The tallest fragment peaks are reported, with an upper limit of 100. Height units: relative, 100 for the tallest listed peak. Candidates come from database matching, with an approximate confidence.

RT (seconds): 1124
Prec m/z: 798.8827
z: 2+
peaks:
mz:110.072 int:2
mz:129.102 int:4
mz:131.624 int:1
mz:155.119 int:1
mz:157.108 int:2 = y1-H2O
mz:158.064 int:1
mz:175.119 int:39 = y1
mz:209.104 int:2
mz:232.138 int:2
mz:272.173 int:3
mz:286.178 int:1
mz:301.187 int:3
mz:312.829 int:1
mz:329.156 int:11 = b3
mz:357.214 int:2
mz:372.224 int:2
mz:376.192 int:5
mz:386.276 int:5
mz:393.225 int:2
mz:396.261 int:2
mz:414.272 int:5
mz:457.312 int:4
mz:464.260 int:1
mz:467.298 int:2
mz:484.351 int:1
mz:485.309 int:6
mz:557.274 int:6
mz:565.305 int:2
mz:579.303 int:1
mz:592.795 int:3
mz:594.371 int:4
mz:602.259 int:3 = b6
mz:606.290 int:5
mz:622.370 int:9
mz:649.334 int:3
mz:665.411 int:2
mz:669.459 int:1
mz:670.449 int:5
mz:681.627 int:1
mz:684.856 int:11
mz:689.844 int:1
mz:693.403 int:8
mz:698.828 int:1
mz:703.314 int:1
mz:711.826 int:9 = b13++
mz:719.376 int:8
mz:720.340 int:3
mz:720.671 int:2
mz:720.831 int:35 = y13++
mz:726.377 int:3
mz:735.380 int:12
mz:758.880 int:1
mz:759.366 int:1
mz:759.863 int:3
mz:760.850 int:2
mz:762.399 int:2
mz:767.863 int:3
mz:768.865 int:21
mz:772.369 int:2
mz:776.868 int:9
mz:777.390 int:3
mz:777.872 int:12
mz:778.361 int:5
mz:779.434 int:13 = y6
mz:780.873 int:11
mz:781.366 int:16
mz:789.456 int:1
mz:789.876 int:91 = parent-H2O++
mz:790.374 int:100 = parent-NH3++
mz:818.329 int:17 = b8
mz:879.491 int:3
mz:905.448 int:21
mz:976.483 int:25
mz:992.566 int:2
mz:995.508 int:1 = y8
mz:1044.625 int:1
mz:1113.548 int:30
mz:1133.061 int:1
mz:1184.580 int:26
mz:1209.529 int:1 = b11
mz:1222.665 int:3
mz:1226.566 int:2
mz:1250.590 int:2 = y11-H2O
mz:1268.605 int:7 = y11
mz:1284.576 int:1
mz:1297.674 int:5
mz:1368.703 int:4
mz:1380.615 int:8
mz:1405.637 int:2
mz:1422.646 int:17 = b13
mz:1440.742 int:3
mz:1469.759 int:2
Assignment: RGDSGETDLMFGRR
P(correct): 99%
Modifications: none
Calculated mass: 1595.7474 Da
Precursor error: +2.1 ppm
Share of listed intensity explained: 48%
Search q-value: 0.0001
Taxon: Akkermansia muciniphila
Observed mass: 1595.751 Da
Stretches of unproven order: G2-D3, S4-E6, T7-D8, L9-F11, G12-R13
Likely interfering peptide: KTAIAHAWLTEGSGR (2+), giving 232.138 [y2] | 301.187 [b3] | 376.192 [y4] | 414.272 [b4] | 485.309 [b5] | 622.370 [b6] | 693.403 [b7] | 905.448 [y8] | 976.483 [y9] | 992.566 [b9] | 1113.548 [y10] | 1184.580 [y11] | 1222.665 [b11] | 1297.674 [y12] | 1368.703 [y13] | 1469.759 [y14]

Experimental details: Organism: Akkermansia muciniphila ATCC BAA-835. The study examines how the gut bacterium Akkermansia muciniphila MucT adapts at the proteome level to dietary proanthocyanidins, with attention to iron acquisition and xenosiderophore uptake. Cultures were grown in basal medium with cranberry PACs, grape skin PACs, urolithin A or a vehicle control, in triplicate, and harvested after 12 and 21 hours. The sample: strain: MucT (ATCC BAA-835); material: cells; medium: basal medium; treatment: vehicle control; time: 21 h. The peptides result from digestion with trypsin. Instrument used: Orbitrap Exploris 480. Fragmentation used: HCD.